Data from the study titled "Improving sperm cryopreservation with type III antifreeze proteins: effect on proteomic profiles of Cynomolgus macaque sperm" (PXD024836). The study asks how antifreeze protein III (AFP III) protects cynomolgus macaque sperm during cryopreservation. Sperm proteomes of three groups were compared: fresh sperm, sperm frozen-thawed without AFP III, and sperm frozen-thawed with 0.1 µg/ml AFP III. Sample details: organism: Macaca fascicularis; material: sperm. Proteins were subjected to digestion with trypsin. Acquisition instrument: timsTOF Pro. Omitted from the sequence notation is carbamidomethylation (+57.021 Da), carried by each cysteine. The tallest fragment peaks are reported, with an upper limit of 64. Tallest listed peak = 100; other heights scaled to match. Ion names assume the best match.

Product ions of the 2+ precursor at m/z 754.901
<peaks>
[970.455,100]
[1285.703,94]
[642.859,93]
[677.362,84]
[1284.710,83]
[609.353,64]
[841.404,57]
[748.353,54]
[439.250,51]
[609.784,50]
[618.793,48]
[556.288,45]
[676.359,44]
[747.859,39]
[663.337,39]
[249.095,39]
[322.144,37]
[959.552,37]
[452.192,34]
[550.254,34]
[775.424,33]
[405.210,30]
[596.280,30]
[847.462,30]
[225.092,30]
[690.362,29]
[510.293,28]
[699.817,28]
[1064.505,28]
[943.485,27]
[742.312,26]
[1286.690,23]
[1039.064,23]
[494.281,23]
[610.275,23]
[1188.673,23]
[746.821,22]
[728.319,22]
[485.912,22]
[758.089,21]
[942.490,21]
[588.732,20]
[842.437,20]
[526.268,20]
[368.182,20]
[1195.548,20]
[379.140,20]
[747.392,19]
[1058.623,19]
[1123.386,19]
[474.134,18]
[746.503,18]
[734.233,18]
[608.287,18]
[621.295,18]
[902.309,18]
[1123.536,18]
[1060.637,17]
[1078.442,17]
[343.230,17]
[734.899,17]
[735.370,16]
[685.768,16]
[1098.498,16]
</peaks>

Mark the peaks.
343.230: y3 +PVK, 676.359: y6 +FGE, 775.424: y7 +V, 959.552: y9 +IA, 1058.623: y10 +V, 1284.710: y12 +PE, 642.859: y12++, 225.092: b2 +SH, 322.144: b3 +P, 550.254: b5 +EV, 663.337: b6 +I, 1285.703: y12 M+1

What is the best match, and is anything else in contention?
- SHPEVIAVFGEPVK (99%)

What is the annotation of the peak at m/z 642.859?
You are looking at y12++ at m/z 642.859, which corresponds to the last 12 residues (PEVIAVFGEPVK), charge 2+.